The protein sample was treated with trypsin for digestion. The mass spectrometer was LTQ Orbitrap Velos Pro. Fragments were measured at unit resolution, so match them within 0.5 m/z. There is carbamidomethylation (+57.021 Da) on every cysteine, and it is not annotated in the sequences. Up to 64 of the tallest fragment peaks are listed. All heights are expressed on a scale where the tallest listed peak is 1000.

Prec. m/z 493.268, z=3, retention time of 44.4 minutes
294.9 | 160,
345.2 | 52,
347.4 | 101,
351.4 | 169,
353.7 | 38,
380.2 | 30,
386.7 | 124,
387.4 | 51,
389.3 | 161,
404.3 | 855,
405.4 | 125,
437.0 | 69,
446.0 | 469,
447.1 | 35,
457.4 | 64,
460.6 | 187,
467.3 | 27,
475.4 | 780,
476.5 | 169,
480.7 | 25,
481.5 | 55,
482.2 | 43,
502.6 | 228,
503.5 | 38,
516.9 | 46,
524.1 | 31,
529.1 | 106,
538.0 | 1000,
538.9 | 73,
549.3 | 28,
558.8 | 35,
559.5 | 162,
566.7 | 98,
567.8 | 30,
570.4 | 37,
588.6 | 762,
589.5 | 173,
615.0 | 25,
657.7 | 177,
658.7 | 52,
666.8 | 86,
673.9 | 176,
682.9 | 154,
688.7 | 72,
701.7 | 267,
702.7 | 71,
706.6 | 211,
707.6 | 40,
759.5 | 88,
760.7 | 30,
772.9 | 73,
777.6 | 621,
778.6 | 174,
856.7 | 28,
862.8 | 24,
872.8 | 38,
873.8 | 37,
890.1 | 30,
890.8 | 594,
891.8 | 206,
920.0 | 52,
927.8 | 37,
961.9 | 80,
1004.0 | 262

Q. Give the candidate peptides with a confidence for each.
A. GGDDTLFALIAGTVK (99%)

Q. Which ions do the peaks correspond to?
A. y3 = 347.4, y4 = 404.3, y5 = 475.4, y6 = 588.6, y6++ = 294.9, y7 = 701.7, y7++ = 351.4, y8 = 772.9, y9++ = 460.6, y13++ = 682.9, b6 = 559.5, b7 = 706.6, b8 = 777.6, b8++ = 389.3, b9 = 890.8, b9++ = 446.0, b10++ = 502.6, b11++ = 538.0, b12++ = 566.7, b14++ = 666.8, b8-H2O = 759.5, b11-H2O++ = 529.1, b14-H2O++ = 657.7, y4 isotope = 405.4, y5 isotope = 476.5, y6 isotope = 589.5, y7 isotope = 702.7, b7 isotope = 707.6, b8-H2O isotope = 760.7, b8 isotope = 778.6, b9 isotope = 891.8

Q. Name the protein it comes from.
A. Large ribosomal subunit protein bL27 (rpmA, Q6MT50, Mycoplasma mycoides), residues 63 to 77.

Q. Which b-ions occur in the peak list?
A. b6, b7, b8, b9, b10, b11, b12 and b14.